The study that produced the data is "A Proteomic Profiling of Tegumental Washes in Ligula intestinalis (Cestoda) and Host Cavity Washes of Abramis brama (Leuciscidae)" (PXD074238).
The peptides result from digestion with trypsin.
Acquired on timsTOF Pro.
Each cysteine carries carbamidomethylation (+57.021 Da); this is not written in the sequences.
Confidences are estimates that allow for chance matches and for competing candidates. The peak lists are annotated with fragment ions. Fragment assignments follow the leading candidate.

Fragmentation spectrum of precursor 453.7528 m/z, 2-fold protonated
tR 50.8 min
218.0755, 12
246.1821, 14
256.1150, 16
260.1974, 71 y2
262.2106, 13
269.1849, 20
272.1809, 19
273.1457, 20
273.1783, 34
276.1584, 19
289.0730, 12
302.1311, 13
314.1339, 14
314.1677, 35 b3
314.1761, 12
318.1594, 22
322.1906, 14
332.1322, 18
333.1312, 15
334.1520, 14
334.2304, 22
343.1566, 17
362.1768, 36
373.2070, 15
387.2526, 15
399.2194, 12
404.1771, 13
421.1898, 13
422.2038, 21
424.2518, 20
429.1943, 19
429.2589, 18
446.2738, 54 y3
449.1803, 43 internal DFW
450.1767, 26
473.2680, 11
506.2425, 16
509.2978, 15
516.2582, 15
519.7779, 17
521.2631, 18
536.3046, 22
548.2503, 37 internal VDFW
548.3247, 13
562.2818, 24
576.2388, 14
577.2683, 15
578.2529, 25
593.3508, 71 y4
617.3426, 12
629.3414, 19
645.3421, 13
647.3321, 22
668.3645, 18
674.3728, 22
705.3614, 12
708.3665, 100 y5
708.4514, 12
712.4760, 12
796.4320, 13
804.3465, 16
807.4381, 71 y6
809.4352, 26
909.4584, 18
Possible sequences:
1. VVDFWLK 98%
Molecular formula: C46H67N9O10
Calculated monoisotopic mass: 905.5011 Da
Precursor mass error: -11.1 ppm
Bonds covered: 5 of 6
Measured neutral mass: 905.491 Da